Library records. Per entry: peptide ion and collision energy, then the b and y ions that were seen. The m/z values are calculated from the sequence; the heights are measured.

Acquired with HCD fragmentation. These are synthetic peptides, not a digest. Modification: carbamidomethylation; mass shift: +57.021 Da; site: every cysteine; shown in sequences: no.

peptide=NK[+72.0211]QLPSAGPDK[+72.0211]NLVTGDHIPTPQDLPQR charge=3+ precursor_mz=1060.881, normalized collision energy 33
175.119	20	y1
315.166	79	b2
400.230	21	y3
443.225	87	b3
513.314	45	y4
556.309	22	b4
853.453	18	y7
854.449	9	b15^2
1051.553	100	y9
1157.095	6	y20^2
1164.595	9	b21^2
1164.637	9	y10
1185.606	13	y21^2
1301.696	9	y11
1313.167	39	y24^2
1416.723	7	y12
1473.745	6	y13
1574.792	26	y14

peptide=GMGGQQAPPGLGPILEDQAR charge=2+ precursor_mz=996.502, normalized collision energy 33
175.119	10	y1
189.069	3	b2
246.156	1	y2
303.112	1	b4
374.215	15	y3
431.171	5	b5
489.242	6	y4
559.229	2	b6
618.284	5	y5
630.266	10	b7
633.346	8	y12^2
681.872	54	y13^2
731.368	5	y6
881.393	2	b10
941.505	11	y8
994.477	2	b11
998.527	19	y9
1111.611	4	y10
1168.632	13	y11
1261.636	2	b14
1265.685	20	y12
1362.738	100	y13
1433.775	19	y14
1561.833	4	y15

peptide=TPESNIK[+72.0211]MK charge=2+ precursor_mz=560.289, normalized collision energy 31
147.113	78	y1
199.108	52	b2
278.153	19	y2
328.150	17	b3
478.269	31	y3
487.237	2	b8^2
509.766	100	y8^2
529.225	15	b5
591.353	12	y4
642.309	8	b6
705.396	14	y5
792.428	51	y6
921.471	44	y7
973.466	5	b8
1018.524	9	y8

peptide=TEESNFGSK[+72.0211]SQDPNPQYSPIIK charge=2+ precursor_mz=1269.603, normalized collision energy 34
147.113	8	y1
231.098	32	b2
260.197	23	y2
360.140	14	b3
470.334	76	y4
557.366	60	y5
708.284	14	b6
720.429	26	y6
945.540	87	y8
1059.583	13	y9
1083.467	11	b19^2
1156.636	100	y10
1271.663	28	y11
1486.754	19	y13

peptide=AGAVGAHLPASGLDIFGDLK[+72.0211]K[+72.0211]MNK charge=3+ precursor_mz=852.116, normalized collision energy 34
129.066	8	b2
147.113	45	y1
200.103	40	b3
261.156	56	y2
299.171	24	b4
392.196	33	y3
564.289	38	b7
592.312	62	y4
609.317	41	b14^2
677.373	98	b8
792.428	38	y5
845.463	22	b10
989.516	35	b12
1020.539	21	y7
1077.561	100	y8
1217.627	73	b14
1224.629	65	y9
1330.711	30	b15

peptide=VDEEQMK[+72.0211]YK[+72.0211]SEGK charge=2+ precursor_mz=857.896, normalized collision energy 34
147.113	14	y1
204.134	45	y2
215.103	51	b2
333.177	13	y3
344.145	26	b3
420.209	97	y4
473.188	19	b4
601.246	10	b5
620.325	69	y5
732.287	7	b6
783.388	100	y6
932.403	6	b7
983.504	76	y7
1114.545	77	y8
1242.604	28	y9
1371.646	18	y10
1500.689	11	y11
1615.716	9	y12

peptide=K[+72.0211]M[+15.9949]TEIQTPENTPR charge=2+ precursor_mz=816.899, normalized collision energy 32
175.119	12	y1
272.172	34	y2
348.159	70	b2
357.182	17	y6^2
373.219	5	y3
449.206	12	b3
487.262	10	y4
528.278	4	y9^2
578.249	49	b4
643.323	4	y11^2
691.333	17	b5
713.358	87	y6
814.405	34	y7
819.392	4	b6
920.439	7	b7
942.464	57	y8
1055.548	56	y9
1184.591	29	y10
1285.638	100	y11
1432.674	12	y12

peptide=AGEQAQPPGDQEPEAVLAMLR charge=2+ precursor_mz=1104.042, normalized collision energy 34
129.066	13	b2
175.119	75	y1
258.108	37	b3
288.203	11	y2
386.167	20	b4
457.204	21	b5
490.281	13	y4
585.263	9	b6
603.365	13	y5
682.315	7	b7
702.433	9	y6
763.388	9	y14^2
773.470	23	y7
811.914	84	y15^2
999.566	79	y9
1128.608	8	y10
1256.667	28	y11
1428.715	16	y13
1525.768	32	y14
1622.821	100	y15

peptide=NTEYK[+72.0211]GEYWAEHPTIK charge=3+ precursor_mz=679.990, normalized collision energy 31
147.113	38	y1
216.098	100	b2
229.652	5	y4^2
260.197	7	y2
345.140	21	b3
354.664	7	b5^2
361.245	16	y3
458.297	85	y4
491.261	30	y8^2
508.204	3	b4
572.793	25	y9^2
595.356	23	y5
657.786	6	b10^2
665.825	26	y11^2
708.320	14	b5
724.399	23	y6
765.341	7	b6
765.883	56	y12^2
795.436	71	y7
847.415	14	y13^2
894.384	3	b7
911.936	8	y14^2
962.460	3	y15^2
981.515	45	y8
1057.447	1	b8
1144.579	22	y9
1330.643	46	y11
1530.759	2	y12

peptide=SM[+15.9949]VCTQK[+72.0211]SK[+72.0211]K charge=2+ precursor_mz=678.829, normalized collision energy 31
147.113	32	y1
235.075	100	b2
334.143	29	b3
347.229	22	y2
434.261	34	y3
634.377	11	y4
762.436	10	y5
863.483	35	y6

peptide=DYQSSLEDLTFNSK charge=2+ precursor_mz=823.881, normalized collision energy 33
147.113	20	y1
234.145	45	y2
279.098	88	b2
348.188	80	y3
407.156	53	b3
477.232	5	y8^2
494.188	17	b4
495.256	100	y4
596.304	93	y5
709.388	50	y6
824.415	80	y7
953.457	79	y8
1066.542	45	y9
1153.573	62	y10
1240.606	95	y11
1368.664	8	y12

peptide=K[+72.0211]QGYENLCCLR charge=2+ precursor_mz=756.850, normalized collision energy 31
175.119	47	y1
288.203	8	y2
329.182	100	b2
361.178	5	y5^2
386.203	44	b3
453.222	3	b7^2
549.267	10	b4
564.252	1	y8^2
613.252	1	b9^2
678.309	4	b5
721.348	5	y5
792.352	2	b6
835.391	38	y6
905.436	1	b7
1065.467	2	b8
1225.498	2	b9